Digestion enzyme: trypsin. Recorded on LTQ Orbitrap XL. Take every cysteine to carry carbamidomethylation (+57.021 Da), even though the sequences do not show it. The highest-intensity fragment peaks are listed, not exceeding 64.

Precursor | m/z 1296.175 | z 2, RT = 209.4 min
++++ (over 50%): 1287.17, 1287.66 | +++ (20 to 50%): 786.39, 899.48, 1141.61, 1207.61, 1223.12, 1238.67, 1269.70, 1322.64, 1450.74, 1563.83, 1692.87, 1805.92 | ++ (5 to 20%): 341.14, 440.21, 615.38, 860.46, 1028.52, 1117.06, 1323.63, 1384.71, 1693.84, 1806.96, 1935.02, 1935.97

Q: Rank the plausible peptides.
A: DGVSVAKEIELKDAFENMGAQLVK (prob. 0.99)

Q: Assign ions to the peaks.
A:
341.14	b4-18
440.21	b5-18
615.38	y6
786.39	b8
860.46	y8
899.48	b9
1028.52	b10
1117.06	b21^2+
1141.61	b11
1207.61	y11
1223.12	b23^2+
1238.67	y23^2+
1269.70	b12
1287.17	precursor-18^2+
1287.66	precursor-17^2+
1322.64	y12
1384.71	b13
1450.74	y13
1563.83	y14
1692.87	y15
1805.92	y16
1935.02	y17

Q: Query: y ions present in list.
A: y6, y8, y11, y12, y13, y14, y15, y16, y17 and y23.